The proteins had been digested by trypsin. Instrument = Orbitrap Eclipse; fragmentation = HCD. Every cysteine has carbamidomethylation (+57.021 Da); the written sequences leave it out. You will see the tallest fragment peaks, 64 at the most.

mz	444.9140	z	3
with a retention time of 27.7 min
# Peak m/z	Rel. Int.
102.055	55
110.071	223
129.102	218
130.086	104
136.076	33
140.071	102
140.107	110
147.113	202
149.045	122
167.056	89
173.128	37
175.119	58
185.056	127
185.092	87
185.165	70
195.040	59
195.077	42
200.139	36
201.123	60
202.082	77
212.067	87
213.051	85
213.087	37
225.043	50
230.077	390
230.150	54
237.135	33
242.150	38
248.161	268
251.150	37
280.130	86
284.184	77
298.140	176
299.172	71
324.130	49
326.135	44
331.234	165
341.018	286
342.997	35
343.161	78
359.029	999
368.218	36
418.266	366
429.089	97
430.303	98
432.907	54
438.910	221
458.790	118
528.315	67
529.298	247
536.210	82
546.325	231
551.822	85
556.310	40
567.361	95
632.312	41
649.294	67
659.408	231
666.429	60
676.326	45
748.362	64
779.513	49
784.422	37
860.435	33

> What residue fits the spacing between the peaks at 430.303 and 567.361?
Difference 137.058, in line with histidine (H) (residue mass 137.059).

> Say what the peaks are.
147.113 y1 +K
331.234 y2 +K(+56.03)
430.303 y3 +V
567.361 y4 +H
284.184 y4²⁺
666.429 y5 +V
779.513 y6 +L
458.790 y7²⁺ +H
551.822 y9²⁺ +GE
368.218 y9³⁺
129.102 y1-H2O
130.086 y1-NH3
213.087 b2-H2O
536.210 b5-H2O
649.294 b6-H2O
748.362 b7-H2O
102.055 a1
438.910 precursor-H2O³⁺
324.130 internal GEH
110.071 immonium H

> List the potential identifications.
ETGEHLVHVK(+56.03)K, 0.90